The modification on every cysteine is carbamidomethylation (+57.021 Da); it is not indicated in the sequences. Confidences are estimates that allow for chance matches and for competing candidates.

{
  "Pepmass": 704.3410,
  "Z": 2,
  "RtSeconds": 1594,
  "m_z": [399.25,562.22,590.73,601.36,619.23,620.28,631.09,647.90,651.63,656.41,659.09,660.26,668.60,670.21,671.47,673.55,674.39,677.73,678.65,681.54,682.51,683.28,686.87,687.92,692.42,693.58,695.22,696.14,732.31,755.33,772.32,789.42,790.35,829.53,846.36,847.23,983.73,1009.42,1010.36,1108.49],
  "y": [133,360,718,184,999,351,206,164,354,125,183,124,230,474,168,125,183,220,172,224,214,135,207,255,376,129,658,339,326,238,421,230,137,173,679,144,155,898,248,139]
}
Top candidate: LGEVYNIGGN(deam)NEK (uncertain) / LGEVYNIGGNN(deam)EK (uncertain)
Too few site-determining ions to place the modification firmly.
Measured neutral mass: 1406.667 Da
Annotation, assuming the first:
399.25  b4+
562.22  y5+ or b5+
619.23  y6+
620.28  y6+ M+1
647.90  y12++
695.22  p-H2O++
732.31  y7+
772.32  b7-NH3+
789.42  b7+
790.35  b7+ M+1
846.36  y8+
847.23  y8+ M+1
1009.42  y9+
1010.36  y9+ M+1
1108.49  y10+

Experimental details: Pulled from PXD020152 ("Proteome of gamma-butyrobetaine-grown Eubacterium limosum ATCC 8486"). This one is from Eubacterium limosum. Sample conditions: strain: ATCC 8486; genome: CP019962.1; material: cells; treatment: gamma-butyrobetaine as growth substrate; dose: 50 mM; medium: defined anaerobic low salt medium. Cleaved with trypsin. Acquired on Orbitrap Fusion. Fragment masses are of low resolution, good to about 0.5 m/z.